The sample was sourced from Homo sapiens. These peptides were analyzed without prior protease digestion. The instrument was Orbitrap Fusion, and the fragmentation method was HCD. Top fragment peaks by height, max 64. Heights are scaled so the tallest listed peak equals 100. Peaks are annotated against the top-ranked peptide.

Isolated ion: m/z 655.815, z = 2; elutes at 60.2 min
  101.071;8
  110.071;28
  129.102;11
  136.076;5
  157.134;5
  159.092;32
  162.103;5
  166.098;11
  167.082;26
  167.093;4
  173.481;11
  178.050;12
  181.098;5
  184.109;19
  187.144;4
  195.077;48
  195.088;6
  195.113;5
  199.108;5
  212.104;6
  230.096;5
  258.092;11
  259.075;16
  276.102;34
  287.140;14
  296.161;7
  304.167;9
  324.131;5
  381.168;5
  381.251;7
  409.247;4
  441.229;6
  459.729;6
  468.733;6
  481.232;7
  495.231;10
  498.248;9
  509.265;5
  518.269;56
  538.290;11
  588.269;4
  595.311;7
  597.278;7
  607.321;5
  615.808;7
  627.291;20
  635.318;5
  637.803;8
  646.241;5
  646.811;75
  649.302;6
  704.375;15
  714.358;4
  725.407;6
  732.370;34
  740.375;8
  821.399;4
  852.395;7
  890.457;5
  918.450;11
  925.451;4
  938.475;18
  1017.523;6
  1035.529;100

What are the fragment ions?
* 304.167 = y2 +WV
* 441.229 = y3 +H
* 498.248 = y4 +G
* 627.291 = y5 +E
* 740.375 = y6 +I
* 938.475 = y8 +PT
* 1035.529 = y9 +P
* 518.269 = y9++
* 276.102 = b2 +QM[+15.9949]
* 597.278 = b10++
* 1017.523 = y9-H2O
* 509.265 = y9-H2O++
* 212.104 = b2-CH4SO
* 258.092 = b2-H2O
* 259.075 = b2-NH3
* 852.395 = b8-H2O
* 495.231 = b9-H2O++
* 588.269 = b10-H2O++
* 101.071 = a1
* 646.811 = p-H2O++
* 167.093 = internal GH-CO
* 181.098 = internal PT-H2O
* 195.088 = internal GH
* 195.113 = internal PP
* 199.108 = internal PT
* 296.161 = internal PPT
* 324.131 = internal EGH
* 381.168 = internal GHW
* 409.247 = internal PPTI
* 538.290 = internal PPTIE
* 595.311 = internal PPTIEG
* 635.318 = internal PTIEGH
* 110.071 = immonium H
* 159.092 = immonium W

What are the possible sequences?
{"QM[+15.9949]PPTIEGHWV": 0.99}

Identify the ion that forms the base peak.
Peak at m/z 1035.529, assigned y9: the last 9 residues (PPTIEGHWV), charge 1+.

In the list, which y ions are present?
y2, y3, y4, y5, y6, y8 and y9.

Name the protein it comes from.
Protein APCDD1 (APCDD1, Q8J025), residues 68 to 78.

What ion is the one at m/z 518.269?
The peak at m/z 518.269 is assigned to y9++, which represents the last 9 residues (PPTIEGHWV), charge 2+.